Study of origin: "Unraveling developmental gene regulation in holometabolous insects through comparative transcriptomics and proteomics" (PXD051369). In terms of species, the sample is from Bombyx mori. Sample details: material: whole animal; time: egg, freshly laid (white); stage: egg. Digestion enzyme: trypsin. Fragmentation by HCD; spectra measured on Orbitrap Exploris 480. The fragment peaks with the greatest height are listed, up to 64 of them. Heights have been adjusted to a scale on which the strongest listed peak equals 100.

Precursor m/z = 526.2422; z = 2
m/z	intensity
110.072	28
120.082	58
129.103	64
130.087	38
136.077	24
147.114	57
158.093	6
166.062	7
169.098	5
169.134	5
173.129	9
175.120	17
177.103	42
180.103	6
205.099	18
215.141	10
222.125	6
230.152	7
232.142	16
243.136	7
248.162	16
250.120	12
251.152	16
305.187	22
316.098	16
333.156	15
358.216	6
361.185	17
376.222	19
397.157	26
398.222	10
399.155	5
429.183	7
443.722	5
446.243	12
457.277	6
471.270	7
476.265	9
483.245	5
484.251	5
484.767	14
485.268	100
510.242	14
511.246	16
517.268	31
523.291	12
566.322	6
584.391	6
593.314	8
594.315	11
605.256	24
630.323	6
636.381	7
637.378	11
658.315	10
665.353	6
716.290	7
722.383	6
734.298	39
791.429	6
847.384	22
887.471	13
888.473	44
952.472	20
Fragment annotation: {"175.120": "y1", "232.142": "y2", "361.185": "y3", "605.256": "y5", "734.298": "y6", "847.384": "y7", "205.099": "b2", "158.093": "y1-NH3", "716.290": "y6-H2O", "177.103": "a2", "120.082": "immonium F"}
Leading candidate: GFLEEDEGR (very strong, 99%)
Chemical formula: C44H66N12O18; Theoretical neutral mass: 1050.4618 Da; Precursor error: +7.6 ppm; Matched intensity: 24%; Bond coverage: 6 of 8; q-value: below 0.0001; From protein: Probable arginine--tRNA ligase, cytoplasmic (101737924, A0A8R1WK71); Species: Bombyx mori; Residues the ladder does not order: G1-F2, E5-D6